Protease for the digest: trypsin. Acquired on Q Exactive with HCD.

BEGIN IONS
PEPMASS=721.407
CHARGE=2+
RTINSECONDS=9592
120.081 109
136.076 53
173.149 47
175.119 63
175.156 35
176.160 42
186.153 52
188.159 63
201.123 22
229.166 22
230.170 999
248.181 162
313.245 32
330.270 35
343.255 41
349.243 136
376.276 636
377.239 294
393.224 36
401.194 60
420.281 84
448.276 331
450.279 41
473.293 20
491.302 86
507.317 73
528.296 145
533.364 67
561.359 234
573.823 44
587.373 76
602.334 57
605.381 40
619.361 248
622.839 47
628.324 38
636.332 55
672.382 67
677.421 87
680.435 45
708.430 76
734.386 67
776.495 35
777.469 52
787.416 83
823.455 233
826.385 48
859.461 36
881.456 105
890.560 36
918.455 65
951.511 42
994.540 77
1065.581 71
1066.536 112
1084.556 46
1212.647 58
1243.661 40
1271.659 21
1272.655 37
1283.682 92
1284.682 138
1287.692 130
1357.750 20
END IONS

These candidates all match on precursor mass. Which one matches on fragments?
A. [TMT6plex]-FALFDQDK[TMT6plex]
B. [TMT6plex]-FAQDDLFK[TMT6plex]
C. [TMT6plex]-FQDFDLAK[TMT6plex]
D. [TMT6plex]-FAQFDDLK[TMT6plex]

The answer is [TMT6plex]-FALFDQDK[TMT6plex], option A. How many b and y ions match? 14 for A, 6 for B, 4 for C and 6 for D.

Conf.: 99%
Fragment matches: 120.081 [imm F]; 230.170 [tag ion]; 349.243 [a1]; 376.276 [y1]; 377.239 [b1]; 420.281 [a2]; 448.276 [b2]; 473.293 [y2-H2O]; 491.302 [y2]; 533.364 [a3]; 561.359 [b3]; 602.334 [y3-NH3]; 619.361 [y3]; 680.435 [a4]; 708.430 [b4]; 734.386 [y4]; 823.455 [b5]; 881.456 [y5]; 951.511 [b6]; 994.540 [y6]; 1065.581 [y7]; 1066.536 [b7]